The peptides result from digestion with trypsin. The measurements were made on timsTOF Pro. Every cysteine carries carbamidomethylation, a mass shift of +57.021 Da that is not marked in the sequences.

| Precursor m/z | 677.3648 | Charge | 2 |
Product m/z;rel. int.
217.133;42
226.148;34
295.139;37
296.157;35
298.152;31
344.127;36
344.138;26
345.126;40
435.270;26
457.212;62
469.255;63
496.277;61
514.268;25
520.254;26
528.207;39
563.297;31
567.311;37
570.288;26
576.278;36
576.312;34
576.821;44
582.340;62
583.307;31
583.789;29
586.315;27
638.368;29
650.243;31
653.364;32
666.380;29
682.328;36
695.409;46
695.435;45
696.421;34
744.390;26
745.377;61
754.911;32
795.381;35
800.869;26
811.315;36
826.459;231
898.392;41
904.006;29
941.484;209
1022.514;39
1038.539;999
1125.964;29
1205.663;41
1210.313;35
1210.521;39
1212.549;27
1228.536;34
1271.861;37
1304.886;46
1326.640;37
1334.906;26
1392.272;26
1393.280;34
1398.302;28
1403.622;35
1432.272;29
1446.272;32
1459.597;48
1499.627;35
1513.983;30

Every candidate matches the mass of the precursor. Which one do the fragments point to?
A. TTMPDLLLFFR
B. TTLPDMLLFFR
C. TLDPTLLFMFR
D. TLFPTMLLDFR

It is B, TTLPDMLLFFR.

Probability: 0.99
Matched peaks: 1038.539 [y_8]; 826.459 [y_6]; 941.484 [y_7]; 469.255 [y_3]; 457.212 [LPDM internal]; 582.340 [y_4]; 695.435 [y_5]; 567.311 [y_9-H2O^2]; 344.127 [PDM internal]; 576.312 [y_9^2]; 570.288 [PDMLL internal]